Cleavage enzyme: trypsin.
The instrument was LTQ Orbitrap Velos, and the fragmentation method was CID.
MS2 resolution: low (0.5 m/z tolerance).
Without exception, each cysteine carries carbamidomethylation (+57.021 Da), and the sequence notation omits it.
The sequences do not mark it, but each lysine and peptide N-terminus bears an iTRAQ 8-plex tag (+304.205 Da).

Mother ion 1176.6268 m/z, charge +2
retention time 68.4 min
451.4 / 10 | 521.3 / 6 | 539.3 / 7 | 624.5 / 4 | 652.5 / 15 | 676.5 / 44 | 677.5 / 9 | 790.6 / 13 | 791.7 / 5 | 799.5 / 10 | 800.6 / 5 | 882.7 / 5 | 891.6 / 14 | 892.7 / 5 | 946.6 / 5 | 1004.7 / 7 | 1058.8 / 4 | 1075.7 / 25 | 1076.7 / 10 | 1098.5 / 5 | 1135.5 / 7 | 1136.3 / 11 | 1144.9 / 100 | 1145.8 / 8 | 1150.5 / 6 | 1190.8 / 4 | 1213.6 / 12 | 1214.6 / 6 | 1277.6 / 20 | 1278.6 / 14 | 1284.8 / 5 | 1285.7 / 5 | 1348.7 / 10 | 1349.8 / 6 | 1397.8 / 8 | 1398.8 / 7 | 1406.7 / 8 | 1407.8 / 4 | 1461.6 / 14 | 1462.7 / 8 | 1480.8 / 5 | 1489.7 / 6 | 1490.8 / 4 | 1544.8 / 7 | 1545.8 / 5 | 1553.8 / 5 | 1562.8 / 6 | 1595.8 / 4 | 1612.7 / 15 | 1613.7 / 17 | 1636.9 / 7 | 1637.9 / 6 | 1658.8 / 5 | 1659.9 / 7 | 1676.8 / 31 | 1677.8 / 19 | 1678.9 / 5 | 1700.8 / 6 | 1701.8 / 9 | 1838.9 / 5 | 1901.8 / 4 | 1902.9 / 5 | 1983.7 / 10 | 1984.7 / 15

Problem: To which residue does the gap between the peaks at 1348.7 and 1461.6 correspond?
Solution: The gap equals 112.9 and corresponds to leucine or isoleucine (L/I), which has a residue mass of 113.1.

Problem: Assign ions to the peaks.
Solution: 451.4 = y1 +K; 676.5 = y3 +PQ; 790.6 = y4 +N; 891.6 = y5 +T; 1004.7 = y6 +L; 1075.7 = y7 +A; 1190.8 = y8 +D; 1406.7 = y10 +SE; 1553.8 = y11 +M[Oxidation]; 1700.8 = y12 +F; 539.3 = b2 +SF; 652.5 = b3 +I; 799.5 = b4 +F; 946.6 = b5 +M[Oxidation]; 1277.6 = b8 +SED; 1348.7 = b9 +A; 1461.6 = b10 +L; 1562.8 = b11 +T; 1676.8 = b12 +N; 1058.8 = y7-NH3; 521.3 = b2-H2O; 1544.8 = b11-H2O; 1658.8 = b12-H2O; 1659.9 = b12-NH3; 624.5 = a3; 677.5 = y3 isotope; 791.7 = y4 isotope; 800.6 = b4 isotope; 892.7 = y5 isotope; 1076.7 = y7 isotope; 1278.6 = b8 isotope; 1349.8 = b9 isotope; 1407.8 = y10 isotope; 1462.7 = b10 isotope; 1545.8 = b11-H2O isotope; 1677.8 = b12 isotope

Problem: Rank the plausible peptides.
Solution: SFIFM[Oxidation]SEDALTNPQK
Probability: 90%

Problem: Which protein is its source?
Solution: ARB2 cotranscriptional regulator A (Arb2a, A0A1W2Q630, Rattus norvegicus), residues 135 to 149.

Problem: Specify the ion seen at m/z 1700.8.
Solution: The ion at m/z 1700.8 is y12, corresponding to the last 12 residues (FMSEDALTNPQK), charge 1+.